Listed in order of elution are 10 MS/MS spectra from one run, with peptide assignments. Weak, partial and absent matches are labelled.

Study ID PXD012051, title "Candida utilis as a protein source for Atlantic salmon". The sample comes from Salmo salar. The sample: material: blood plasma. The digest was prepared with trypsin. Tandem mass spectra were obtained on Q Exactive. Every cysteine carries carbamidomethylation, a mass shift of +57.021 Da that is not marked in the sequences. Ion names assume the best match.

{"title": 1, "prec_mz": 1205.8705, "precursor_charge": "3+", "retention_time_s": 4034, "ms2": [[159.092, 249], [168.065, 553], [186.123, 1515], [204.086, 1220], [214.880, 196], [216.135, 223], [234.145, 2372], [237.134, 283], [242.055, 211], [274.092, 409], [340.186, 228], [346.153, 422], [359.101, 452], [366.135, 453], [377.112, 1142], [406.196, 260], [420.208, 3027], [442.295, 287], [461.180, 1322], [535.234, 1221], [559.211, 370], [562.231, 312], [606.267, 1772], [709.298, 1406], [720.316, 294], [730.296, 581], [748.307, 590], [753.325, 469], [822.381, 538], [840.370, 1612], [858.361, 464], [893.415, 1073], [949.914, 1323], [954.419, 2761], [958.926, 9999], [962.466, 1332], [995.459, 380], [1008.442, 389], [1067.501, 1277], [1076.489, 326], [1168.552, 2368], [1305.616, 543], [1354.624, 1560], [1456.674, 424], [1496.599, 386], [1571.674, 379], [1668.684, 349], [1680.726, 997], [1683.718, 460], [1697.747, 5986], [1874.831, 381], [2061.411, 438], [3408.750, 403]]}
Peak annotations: 186.123 [y2-H2O], 359.101 [internal CSE-H2O], 377.112 [internal CSE], 406.196 [y4], 709.298 [y7], 822.381 [y8], 840.370 [y16-H2O^2], 893.415 [y9], 1008.442 [y10], 1680.726 [y16-NH3], 1697.747 [y16]
Proposed sequence: HYFMSCPN(deam)FGHGGKAPKCSEVTLDAITSDDSGK via the M+1 peak
Estimated confidence: 0.40
Lower-ranked matches: HYFMSCPNFGHGGKAPKCSEVTLDAITSDDSGK via the M+2 peak, 0.20

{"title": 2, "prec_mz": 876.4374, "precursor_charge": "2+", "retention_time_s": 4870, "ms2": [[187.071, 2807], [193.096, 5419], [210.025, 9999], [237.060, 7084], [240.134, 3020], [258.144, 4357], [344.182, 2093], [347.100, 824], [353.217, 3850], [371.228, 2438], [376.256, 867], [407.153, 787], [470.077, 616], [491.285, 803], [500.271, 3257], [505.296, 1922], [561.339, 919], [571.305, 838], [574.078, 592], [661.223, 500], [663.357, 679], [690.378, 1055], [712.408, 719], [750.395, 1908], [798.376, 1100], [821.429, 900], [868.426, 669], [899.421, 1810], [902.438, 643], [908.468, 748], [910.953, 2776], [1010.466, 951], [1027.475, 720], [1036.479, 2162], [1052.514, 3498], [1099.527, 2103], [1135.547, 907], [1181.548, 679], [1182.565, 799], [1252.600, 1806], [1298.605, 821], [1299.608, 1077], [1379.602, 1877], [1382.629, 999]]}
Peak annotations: 240.134 [b2-H2O], 258.144 [b2], 344.182 [internal TLE], 353.217 [b3-H2O], 371.228 [b3], 500.271 [b4], 505.296 [y5], 571.305 [b5], 663.357 [y7], 750.395 [y8], 798.376 [y17^2], 821.429 [y9], 908.468 [y10], 1052.514 [y12], 1181.548 [y13], 1252.600 [y14]
Proposed sequence: (carb)-LTLEAEGSSASSAATVSK
Estimated confidence: 0.85

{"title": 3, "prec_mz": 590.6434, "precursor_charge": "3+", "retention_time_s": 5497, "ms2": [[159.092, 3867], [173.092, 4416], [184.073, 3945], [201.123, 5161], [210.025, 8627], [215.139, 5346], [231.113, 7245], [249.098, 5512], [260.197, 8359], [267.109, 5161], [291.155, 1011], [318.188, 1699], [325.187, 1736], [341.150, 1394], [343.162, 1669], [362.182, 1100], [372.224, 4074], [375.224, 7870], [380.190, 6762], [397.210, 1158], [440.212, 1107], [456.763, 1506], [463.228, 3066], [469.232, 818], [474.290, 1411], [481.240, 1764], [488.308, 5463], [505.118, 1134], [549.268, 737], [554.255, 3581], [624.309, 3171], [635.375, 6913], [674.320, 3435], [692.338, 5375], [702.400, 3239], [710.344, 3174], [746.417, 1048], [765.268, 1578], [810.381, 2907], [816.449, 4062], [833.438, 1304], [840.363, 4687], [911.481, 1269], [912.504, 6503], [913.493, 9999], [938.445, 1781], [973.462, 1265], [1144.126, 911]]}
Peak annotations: 249.098 [b2-H2O], 267.109 [b2], 325.187 [internal PNI], 343.162 [internal NIN(deam)], 362.182 [b3-H2O], 380.190 [b3], 440.212 [internal PNIN(deam)], 463.228 [b4-H2O], 474.290 [y4], 481.240 [b4], 692.338 [b6-H2O], 702.400 [y6], 710.344 [b6], 816.449 [y7], 913.493 [y8]
Proposed sequence: EHITQTFPNIN(deam)DLVK
Estimated confidence: 0.90

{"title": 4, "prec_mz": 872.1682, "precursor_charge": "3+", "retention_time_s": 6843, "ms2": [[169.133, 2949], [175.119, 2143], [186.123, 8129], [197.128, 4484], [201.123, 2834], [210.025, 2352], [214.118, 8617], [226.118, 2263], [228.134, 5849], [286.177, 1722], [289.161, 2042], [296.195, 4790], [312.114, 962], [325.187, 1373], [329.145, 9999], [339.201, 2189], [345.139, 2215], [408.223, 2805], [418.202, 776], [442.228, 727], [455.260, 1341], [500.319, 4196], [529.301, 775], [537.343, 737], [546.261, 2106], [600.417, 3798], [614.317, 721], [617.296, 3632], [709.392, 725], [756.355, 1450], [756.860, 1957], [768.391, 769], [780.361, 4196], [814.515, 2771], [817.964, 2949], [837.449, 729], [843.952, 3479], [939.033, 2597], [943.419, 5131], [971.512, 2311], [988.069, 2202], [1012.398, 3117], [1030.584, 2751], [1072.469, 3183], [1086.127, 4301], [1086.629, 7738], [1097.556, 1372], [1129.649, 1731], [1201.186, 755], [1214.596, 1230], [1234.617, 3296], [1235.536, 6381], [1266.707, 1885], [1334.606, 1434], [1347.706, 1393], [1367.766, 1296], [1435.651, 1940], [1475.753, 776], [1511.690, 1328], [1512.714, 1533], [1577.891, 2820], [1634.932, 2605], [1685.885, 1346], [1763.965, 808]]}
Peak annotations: 186.123 [a2], 214.118 [b2], 296.195 [internal PVV], 312.114 [b3-NH3], 329.145 [b3], 442.228 [b4], 600.417 [y5], 814.515 [y7], 817.964 [y15^2], 988.069 [y18^2], 1030.584 [y9], 1086.127 [y20^2], 1086.629 [y20^2 M+1], 1129.649 [y10], 1266.707 [y11], 1367.766 [y12], 1577.891 [y14], 1634.932 [y15]
Proposed sequence: NVDLPVVLQGPITHVTDVDAILRK via the M+2 peak
Estimated confidence: 0.99

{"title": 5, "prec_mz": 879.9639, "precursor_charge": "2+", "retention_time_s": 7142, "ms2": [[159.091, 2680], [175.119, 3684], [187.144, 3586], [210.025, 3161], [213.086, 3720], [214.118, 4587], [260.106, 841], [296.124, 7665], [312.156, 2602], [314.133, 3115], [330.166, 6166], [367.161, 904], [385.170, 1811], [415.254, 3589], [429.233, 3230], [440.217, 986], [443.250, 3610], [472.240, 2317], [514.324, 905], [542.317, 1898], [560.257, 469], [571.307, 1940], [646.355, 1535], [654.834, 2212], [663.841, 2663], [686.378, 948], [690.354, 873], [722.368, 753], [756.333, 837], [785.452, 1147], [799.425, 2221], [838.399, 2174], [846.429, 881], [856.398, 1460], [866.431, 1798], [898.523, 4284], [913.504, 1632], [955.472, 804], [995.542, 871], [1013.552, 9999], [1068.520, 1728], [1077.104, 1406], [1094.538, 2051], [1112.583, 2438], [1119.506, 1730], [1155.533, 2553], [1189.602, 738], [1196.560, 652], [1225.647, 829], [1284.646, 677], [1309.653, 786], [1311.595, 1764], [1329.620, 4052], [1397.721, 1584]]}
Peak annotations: 187.144 [a2], 296.124 [internal PDT-H2O], 312.156 [b3-H2O], 314.133 [internal PDT], 330.166 [b3], 385.170 [internal PDTA], 415.254 [a4], 429.233 [internal TDIV], 443.250 [b4], 472.240 [internal KDLD], 514.324 [a5], 542.317 [b5], 654.834 [b12-H2O^2], 663.841 [b12^2], 690.354 [b13-H2O^2], 898.523 [b8], 995.542 [b9-H2O], 1013.552 [b9], 1225.647 [b11], 1309.653 [b12-NH3], 1397.721 [b13]
Proposed sequence: ITDIVKDLDPDTAMVL
Estimated confidence: 0.99

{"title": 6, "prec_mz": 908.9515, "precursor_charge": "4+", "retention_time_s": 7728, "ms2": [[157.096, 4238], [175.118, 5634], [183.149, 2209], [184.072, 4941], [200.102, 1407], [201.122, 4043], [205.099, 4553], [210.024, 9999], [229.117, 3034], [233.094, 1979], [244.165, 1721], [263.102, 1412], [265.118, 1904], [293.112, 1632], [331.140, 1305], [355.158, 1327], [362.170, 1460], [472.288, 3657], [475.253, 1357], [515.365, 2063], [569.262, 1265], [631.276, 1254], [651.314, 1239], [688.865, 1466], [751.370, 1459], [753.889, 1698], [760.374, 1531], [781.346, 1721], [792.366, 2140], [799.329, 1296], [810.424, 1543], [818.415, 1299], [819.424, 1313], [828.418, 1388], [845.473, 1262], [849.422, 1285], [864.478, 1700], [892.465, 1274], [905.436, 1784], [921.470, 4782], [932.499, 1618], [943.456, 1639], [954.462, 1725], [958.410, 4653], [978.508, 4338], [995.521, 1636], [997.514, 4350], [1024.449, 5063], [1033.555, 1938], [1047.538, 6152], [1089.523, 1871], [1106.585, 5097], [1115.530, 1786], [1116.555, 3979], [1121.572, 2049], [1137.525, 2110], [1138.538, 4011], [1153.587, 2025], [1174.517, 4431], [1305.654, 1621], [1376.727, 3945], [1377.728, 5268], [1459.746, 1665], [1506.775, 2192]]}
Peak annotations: 175.118 [y1], 205.099 [a2], 233.094 [b2], 362.170 [internal VFD], 475.253 [internal DIVF], 515.365 [y4], 569.262 [b11^2], 688.865 [y12^2], 799.329 [b8], 864.478 [y7], 997.514 [y17^2], 1024.449 [b10], 1106.585 [y9], 1137.525 [b11], 1138.538 [b11 M+1], 1376.727 [y12], 1377.728 [y12 M+1]
Proposed sequence: TMSPAHSSPQLSSDIVFDILEGNVQNSFDIVKR via the M+1 peak
Estimated confidence: 0.20
Lower-ranked matches: TMSPAHSSPQLSSDIVFDILEGN(deam)VQNSFDIVKR, 0.10

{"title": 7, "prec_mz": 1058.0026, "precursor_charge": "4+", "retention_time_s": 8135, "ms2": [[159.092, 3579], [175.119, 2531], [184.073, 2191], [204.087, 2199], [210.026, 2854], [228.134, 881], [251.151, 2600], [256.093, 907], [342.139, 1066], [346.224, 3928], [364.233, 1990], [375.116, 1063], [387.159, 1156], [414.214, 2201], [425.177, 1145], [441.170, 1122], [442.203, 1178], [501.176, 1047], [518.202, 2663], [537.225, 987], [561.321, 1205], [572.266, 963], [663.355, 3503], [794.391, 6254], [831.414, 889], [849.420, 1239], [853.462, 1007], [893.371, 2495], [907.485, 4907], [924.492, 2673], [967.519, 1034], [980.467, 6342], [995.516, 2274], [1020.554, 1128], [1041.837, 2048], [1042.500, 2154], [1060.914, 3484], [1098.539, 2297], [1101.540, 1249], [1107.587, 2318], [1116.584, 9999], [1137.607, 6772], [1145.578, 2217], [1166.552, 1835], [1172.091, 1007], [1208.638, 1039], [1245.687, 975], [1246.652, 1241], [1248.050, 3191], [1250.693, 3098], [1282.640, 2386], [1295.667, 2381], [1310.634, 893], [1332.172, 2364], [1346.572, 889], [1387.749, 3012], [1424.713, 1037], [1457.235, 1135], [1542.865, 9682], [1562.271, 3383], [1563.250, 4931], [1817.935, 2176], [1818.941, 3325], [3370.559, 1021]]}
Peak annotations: 159.092 [imm W], 175.119 [y1], 228.134 [internal LGG], 256.093 [b3-NH3], 375.116 [internal SGN(deam)D], 387.159 [b4], 414.214 [internal PGMK], 501.176 [b5-NH3], 518.202 [b5], 853.462 [y7], 907.485 [y8-NH3], 924.492 [y8], 1041.837 [y28^3], 1107.587 [y20-NH3^2], 1137.607 [y11], 1172.091 [y21-NH3^2], 1250.693 [y12], 1387.749 [y13], 1562.271 [y28^2], 1817.935 [y16], 1818.941 [y16 M+1]
Proposed sequence: ASNNMVSGN(deam)DIPDSYGLMEPGMKPFWHLGGVASSFIMLR via the M+2 peak
Estimated confidence: 0.55
Lower-ranked matches: ASNNMVSGNDIPDSYGLMEPGMKPFWHLGGVASSFIMLR via the M+3 peak, 0.35

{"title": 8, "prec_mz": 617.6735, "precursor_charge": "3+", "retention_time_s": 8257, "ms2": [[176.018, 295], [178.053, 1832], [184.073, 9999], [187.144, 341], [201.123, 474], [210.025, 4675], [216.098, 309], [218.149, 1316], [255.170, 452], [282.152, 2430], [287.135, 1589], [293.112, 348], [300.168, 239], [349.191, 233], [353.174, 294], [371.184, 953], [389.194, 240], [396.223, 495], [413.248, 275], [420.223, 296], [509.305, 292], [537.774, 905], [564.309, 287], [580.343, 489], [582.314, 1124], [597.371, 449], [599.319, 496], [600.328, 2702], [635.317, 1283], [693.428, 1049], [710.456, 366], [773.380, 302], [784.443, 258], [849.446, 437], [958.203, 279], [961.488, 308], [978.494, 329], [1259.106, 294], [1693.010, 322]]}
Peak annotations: 201.123 [y2-NH3], 218.149 [y2], 282.152 [b2-H2O], 287.135 [internal SQA], 300.168 [b2], 349.191 [y3], 396.223 [b3-NH3], 413.248 [b3], 420.223 [y4], 509.305 [b4-NH3], 580.343 [b5-NH3], 597.371 [b5], 600.328 [b10-NH3^2], 635.317 [y6], 693.428 [b6-NH3], 710.456 [b6], 849.446 [y8], 978.494 [y9]
Proposed sequence: (carb)-QKLLALYETISQAMKA
Estimated confidence: 0.50
Lower-ranked matches: QK(carb)LLALYETISQAMKA, 0.35

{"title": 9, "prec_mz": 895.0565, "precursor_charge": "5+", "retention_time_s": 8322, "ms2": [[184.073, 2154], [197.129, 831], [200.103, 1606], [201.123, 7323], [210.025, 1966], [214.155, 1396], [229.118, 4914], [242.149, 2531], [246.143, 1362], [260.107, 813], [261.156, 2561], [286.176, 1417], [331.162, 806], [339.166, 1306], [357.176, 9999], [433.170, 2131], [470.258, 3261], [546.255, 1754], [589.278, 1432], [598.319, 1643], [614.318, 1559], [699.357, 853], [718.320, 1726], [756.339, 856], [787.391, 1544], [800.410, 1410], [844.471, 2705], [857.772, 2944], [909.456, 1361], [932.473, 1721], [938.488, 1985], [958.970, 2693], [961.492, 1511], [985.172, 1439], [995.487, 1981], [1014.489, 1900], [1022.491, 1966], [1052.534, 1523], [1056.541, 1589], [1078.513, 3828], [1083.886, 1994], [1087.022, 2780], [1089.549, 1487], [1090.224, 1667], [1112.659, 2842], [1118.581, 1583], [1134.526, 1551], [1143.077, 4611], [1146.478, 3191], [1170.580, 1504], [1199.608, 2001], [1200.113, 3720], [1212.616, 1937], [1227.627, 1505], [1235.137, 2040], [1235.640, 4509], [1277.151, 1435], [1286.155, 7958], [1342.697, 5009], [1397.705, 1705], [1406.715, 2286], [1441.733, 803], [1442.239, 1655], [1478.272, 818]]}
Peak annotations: 200.103 [internal AQ], 201.123 [a2], 214.155 [internal LQ-CO], 229.118 [b2], 242.149 [internal LQ], 260.107 [internal QM], 261.156 [y2], 286.176 [internal ITA], 331.162 [internal QTT], 339.166 [b3-H2O], 357.176 [b3], 470.258 [b4], 598.319 [b5], 699.357 [b6], 787.391 [y13^2], 800.410 [b7], 844.471 [y7], 857.772 [y22^3], 958.970 [y16^2], 1014.489 [y17-NH3^2], 1056.541 [b9], 1078.513 [y18-NH3^2], 1087.022 [y18^2], 1200.113 [y20^2], 1235.640 [y21^2], 1277.151 [y22-H2O^2], 1286.155 [y22^2], 1342.697 [y23^2], 1397.705 [y24-H2O^2], 1406.715 [y24^2], 1442.239 [y25^2]
Proposed sequence: DLQIQTTQQMQTTAAQITALLQQVQ(deam)DKEDEIDRVQAENK
Estimated confidence: 0.45
Lower-ranked matches: DLQIQTTQQMQTTAAQITALLQ(deam)QVQDKEDEIDRVQAENK, 0.25; DLQIQTTQQMQTTAAQITALLQQ(deam)VQDKEDEIDRVQAENK, 0.05; DLQIQTTQQMQTTAAQITALLQQVQDKEDEIDRVQAENK via the M+1 peak, 0.05

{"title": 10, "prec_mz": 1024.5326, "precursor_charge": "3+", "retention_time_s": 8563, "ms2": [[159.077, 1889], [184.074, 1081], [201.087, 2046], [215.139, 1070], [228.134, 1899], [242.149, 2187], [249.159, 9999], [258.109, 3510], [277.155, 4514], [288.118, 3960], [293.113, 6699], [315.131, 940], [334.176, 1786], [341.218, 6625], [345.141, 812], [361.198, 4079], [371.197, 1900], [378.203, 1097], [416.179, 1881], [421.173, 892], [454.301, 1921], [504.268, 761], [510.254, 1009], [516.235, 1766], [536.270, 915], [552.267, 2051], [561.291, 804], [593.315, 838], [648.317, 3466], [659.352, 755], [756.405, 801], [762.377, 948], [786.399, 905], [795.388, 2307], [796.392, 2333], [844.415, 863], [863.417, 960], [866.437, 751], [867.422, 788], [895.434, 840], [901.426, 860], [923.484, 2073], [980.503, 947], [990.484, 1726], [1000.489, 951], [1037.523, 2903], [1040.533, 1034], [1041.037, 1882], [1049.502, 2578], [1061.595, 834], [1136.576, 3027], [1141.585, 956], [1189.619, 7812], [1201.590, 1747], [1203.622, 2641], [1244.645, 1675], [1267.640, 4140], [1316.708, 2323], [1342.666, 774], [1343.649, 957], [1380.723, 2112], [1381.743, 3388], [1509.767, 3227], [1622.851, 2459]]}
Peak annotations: 159.077 [internal TG], 215.139 [internal LT], 249.159 [a2], 258.109 [internal EQ], 277.155 [b2], 288.118 [internal TGE], 315.131 [internal GEQ], 378.203 [b3], 416.179 [internal TGEQ], 421.173 [internal FSGE], 504.268 [y4], 510.254 [y9-H2O^2], 561.291 [y5], 648.317 [y6], 795.388 [y7], 796.392 [y7 M+1], 923.484 [y8], 1037.523 [y9], 1041.037 [y18^2], 1189.619 [y21^2], 1201.590 [b11-H2O], 1244.645 [y22-H2O^2], 1267.640 [y11], 1380.723 [y12], 1509.767 [y13], 1622.851 [y14]
Proposed sequence: YLTGEQPSLTEN(deam)LLELMVNKFSGEVEK via the M+2 peak
Estimated confidence: 0.55
Lower-ranked matches: YLTGEQPSLTENLLELMVNKFSGEVEK via the M+3 peak, 0.35